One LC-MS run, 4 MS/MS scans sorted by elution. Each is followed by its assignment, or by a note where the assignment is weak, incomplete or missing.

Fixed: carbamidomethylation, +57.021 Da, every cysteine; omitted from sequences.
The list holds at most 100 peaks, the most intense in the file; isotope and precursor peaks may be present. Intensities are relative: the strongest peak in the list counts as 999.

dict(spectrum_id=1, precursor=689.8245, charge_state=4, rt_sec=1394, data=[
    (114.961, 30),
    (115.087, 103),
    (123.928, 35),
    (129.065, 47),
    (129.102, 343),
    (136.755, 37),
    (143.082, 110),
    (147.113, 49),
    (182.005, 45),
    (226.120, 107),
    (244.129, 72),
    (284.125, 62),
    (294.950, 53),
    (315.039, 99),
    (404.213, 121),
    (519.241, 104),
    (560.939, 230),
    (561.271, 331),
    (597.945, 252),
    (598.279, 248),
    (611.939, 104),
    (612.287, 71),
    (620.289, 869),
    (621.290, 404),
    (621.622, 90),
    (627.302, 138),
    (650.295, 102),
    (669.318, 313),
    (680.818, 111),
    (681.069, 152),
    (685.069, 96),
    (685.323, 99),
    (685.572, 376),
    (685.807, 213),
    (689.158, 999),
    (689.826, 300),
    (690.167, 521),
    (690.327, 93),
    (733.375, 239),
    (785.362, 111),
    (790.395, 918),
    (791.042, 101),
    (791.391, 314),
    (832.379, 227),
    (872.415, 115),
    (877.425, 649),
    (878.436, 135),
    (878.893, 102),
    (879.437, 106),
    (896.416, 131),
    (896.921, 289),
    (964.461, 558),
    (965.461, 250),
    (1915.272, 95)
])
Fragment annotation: {"790.395": "y7", "620.289": "y5", "877.425": "y8", "964.461": "y9", "621.290": "y5 M+1", "685.572": "precursor-NH3^4+ M+1", "129.102": "y1-H2O", "669.318": "b7", "896.921": "b18^2+ M+1", "597.945": "b18^3+", "965.461": "y9 M+1", "598.279": "b18^3+ M+1", "733.375": "y6", "832.379": "b17^2+", "878.436": "y8 M+1", "896.416": "b18^2+", "404.213": "y3", "143.082": "b2", "879.437": "y8 M+2", "519.241": "y4", "115.087": "a2", "685.323": "precursor-NH3^4+", "685.069": "precursor-H2O^4+", "244.129": "internal-DK", "284.125": "internal-PAD", "147.113": "y1", "129.065": "internal-GA"}
First choice: AADKPADQGAEKHEGTGQSSGITDQEK at M+1
Conf.: 90%
Could also be: n/a
Modifications: none; Molecular formula: C111H179N35O47; Explained intensity: 60%; Stretches of unproven order: D3-D7, Q8-G17, Q25-E26

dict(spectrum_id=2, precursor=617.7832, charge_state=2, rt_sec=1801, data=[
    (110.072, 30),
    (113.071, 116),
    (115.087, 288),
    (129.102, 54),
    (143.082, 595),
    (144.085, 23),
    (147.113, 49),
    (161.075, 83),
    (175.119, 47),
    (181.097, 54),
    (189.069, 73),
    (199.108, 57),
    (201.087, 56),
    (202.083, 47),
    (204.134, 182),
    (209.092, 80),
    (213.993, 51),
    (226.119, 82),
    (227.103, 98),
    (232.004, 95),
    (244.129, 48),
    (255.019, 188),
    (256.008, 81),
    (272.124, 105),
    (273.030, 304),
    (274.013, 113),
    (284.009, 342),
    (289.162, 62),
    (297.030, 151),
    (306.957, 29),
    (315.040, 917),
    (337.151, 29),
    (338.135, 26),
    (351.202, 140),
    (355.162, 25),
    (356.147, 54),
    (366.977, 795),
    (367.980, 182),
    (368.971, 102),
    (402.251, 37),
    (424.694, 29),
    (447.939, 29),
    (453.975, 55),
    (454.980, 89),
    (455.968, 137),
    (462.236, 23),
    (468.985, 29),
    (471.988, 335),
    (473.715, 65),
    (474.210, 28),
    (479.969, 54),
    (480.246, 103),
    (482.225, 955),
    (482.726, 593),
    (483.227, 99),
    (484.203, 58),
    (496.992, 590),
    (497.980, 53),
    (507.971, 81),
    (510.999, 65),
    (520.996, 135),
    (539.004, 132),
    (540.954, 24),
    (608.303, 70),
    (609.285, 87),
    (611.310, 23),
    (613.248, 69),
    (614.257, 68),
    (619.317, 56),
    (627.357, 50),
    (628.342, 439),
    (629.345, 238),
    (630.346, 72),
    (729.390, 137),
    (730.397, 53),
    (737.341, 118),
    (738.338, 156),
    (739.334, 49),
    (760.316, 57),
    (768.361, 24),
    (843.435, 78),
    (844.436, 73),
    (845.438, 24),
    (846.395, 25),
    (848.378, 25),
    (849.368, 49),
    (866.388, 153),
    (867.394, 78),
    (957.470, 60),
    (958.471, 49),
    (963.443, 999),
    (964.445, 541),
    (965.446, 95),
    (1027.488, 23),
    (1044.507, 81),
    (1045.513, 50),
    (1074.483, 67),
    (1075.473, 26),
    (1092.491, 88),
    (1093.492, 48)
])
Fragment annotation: {"963.443": "y8", "482.225": "y8^2+", "143.082": "b2", "482.726": "y8^2+ M+1", "964.445": "y8 M+1", "115.087": "a2", "204.134": "y2", "738.338": "y6", "866.388": "y7", "351.202": "y3", "272.124": "b3", "480.246": "y4", "483.227": "y8^2+ M+2", "965.446": "y8 M+2", "1092.491": "y9", "609.285": "y5", "867.394": "y7 M+1", "613.248": "internal-PQEQ(deam)E", "1074.483": "y9-H2O", "473.715": "y8-NH3^2+", "484.203": "internal-EPQE", "760.316": "internal-PQEQ(deam)EF", "129.102": "y1-H2O", "849.368": "y7-NH3", "147.113": "y1", "739.334": "y6 M+1", "1093.492": "y9 M+1", "244.129": "a3", "424.694": "y7-H2O^2+", "337.151": "internal-EPQ-H2O", "848.378": "y7-H2O", "355.162": "internal-EPQ", "462.236": "y4-H2O", "144.085": "b2 M+1"}
First choice: AAEPQEQ(deam)EFGK
Conf.: 65%
Could also be: AAEPQ(deam)EQEFGK 30%

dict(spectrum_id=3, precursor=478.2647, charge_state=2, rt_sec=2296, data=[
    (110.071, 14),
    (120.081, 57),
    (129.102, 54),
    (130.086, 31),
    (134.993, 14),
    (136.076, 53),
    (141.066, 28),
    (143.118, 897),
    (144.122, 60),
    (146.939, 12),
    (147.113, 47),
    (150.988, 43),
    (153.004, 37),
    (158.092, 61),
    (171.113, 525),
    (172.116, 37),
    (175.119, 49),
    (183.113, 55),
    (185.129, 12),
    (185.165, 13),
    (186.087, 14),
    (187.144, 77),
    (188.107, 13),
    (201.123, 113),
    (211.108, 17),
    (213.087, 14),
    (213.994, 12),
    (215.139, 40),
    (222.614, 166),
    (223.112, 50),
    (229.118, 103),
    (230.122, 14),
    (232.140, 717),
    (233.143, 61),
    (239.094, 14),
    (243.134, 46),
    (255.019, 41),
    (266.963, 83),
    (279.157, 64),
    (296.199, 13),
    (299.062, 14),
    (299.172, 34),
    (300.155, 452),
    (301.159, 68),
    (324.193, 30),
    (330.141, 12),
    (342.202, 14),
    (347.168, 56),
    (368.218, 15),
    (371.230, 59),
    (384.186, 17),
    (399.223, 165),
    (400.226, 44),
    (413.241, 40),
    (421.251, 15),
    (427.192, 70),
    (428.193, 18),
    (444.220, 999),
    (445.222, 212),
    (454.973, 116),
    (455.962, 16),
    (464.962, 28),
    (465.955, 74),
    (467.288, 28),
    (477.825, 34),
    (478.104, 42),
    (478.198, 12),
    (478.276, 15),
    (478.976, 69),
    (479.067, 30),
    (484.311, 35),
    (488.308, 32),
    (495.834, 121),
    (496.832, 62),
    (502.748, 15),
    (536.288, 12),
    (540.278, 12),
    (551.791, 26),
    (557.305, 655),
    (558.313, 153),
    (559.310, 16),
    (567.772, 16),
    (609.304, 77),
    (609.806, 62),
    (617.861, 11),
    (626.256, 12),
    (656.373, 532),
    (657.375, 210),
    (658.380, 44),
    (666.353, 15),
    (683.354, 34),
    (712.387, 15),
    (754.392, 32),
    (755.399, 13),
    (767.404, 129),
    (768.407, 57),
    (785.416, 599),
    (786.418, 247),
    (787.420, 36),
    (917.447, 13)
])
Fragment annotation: {"444.220": "y4", "143.118": "a2", "232.140": "y2", "557.305": "y5", "785.416": "y7", "656.373": "y6", "171.113": "b2", "300.155": "b3", "786.418": "y7 M+1", "445.222": "y4 M+1", "657.375": "y6 M+1", "222.614": "y4^2+", "399.223": "b4", "558.313": "y5 M+1", "767.404": "y7-H2O", "201.123": "internal-Q(deam)V-CO", "229.118": "internal-Q(deam)V", "427.192": "y4-NH3", "301.159": "b3 M+1", "279.157": "y5^2+", "158.092": "y1-NH3", "233.143": "y2 M+1", "144.122": "a2 M+1", "371.230": "a4", "768.407": "y7-H2O M+1", "347.168": "y3", "175.119": "y1", "243.134": "internal-IQ(deam)", "658.380": "y6 M+2", "400.226": "b4 M+1", "215.139": "internal-IQ(deam)-CO", "172.116": "b2 M+1", "787.420": "y7 M+2", "428.193": "y4-NH3 M+1", "213.087": "internal-PD", "342.202": "internal-IQ(deam)V", "230.122": "internal-Q(deam)V M+1", "540.278": "y5-NH3", "330.141": "y3-NH3"}
First choice: GIQ(deam)VLPDGR
Conf.: 99%
Could also be: n/a
Modifications: deamidation on Q3; Molecular formula: C41H70N12O14; Explained intensity: 79%; Stretches of unproven order: G1-I2

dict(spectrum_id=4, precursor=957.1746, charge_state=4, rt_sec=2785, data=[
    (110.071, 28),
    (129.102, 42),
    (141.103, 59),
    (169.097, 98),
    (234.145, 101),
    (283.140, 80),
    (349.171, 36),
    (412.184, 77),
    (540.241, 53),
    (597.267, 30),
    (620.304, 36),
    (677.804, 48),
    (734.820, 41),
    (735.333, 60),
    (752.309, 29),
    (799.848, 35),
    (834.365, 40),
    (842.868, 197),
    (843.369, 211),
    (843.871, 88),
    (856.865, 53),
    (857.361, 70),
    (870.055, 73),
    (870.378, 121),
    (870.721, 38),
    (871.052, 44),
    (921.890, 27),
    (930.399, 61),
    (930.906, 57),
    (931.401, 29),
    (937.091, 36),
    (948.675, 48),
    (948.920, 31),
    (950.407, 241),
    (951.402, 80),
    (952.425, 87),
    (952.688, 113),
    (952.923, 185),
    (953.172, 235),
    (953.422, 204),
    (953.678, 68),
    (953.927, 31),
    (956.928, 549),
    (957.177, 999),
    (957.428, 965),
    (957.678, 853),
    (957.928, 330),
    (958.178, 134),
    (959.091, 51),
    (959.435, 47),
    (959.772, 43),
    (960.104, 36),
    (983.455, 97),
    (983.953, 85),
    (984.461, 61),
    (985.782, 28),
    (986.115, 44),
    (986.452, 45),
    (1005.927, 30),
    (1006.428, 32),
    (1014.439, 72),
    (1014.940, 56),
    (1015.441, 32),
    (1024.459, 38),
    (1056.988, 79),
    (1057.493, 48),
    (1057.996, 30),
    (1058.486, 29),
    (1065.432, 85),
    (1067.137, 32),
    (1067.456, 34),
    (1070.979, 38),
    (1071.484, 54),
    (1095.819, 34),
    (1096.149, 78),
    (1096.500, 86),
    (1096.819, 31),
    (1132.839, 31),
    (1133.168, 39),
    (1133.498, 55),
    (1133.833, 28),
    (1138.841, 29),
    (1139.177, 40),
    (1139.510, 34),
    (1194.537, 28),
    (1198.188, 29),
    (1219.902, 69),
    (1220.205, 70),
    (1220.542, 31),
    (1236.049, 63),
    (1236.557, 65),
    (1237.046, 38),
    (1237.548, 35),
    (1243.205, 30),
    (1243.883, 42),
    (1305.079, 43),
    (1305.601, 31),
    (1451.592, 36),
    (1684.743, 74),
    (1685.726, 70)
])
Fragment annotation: {"957.177": "precursor^4+ M+1", "957.428": "precursor^4+ M+2", "957.678": "precursor^4+ M+3", "956.928": "precursor^4+", "950.407": "y9", "843.369": "y16^2+ M+1", "842.868": "y16^2+", "234.145": "y2", "169.097": "b2", "983.455": "y19^2+", "843.871": "y16^2+ M+2", "952.425": "precursor-H2O^4+", "1065.432": "y10", "983.953": "y19^2+ M+1", "951.402": "y9 M+1", "283.140": "b3", "1056.988": "y20^2+", "1096.149": "y30^3+ M+1", "412.184": "b4", "1684.743": "y16", "870.055": "y24^3+", "1014.439": "b18^2+", "857.361": "b15^2+ M+1", "1236.557": "y23^2+ M+1", "1236.049": "y23^2+", "984.461": "y19^2+ M+2", "930.399": "b16^2+", "141.103": "a2", "930.906": "b16^2+ M+1", "1014.940": "b18^2+ M+1", "1071.484": "b19^2+ M+1", "856.865": "b15^2+", "540.241": "b5", "959.091": "b26^3+", "1057.493": "y20^2+ M+1", "677.804": "b12^2+", "986.452": "y27^3+ M+2", "986.115": "y27^3+ M+1", "129.102": "y1-H2O", "734.820": "b13^2+", "834.365": "y16-NH3^2+", "1070.979": "b19^2+", "349.171": "y3", "620.304": "internal-PGSSYK", "1095.819": "y30^3+", "1006.428": "b18-NH3^2+ M+1", "1015.441": "b18^2+ M+2", "1057.996": "y20^2+ M+2", "597.267": "y11^2+", "1005.927": "b18-NH3^2+", "1243.205": "y34^3+", "752.309": "y7", "931.401": "b16^2+ M+2", "985.782": "y27^3+", "110.071": "immonium H", "921.890": "b16-NH3^2+"}
First choice: PANEQSQDFSIHNEDFPALPGSSYKDPTSSNDDSK at M+1
Conf.: 90%
Could also be: n/a
Modifications: none; Molecular formula: C162H238N44O64; Explained intensity: 70%; Stretches of unproven order: S6-D8, F9-I11, E14-D15, P17-A18, P20-Y24, P27-T28, S29-D32, S34-K35

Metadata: The sample analysed here came from Homo sapiens. Enzyme: trypsin. The technique used to fragment the peptides was HCD.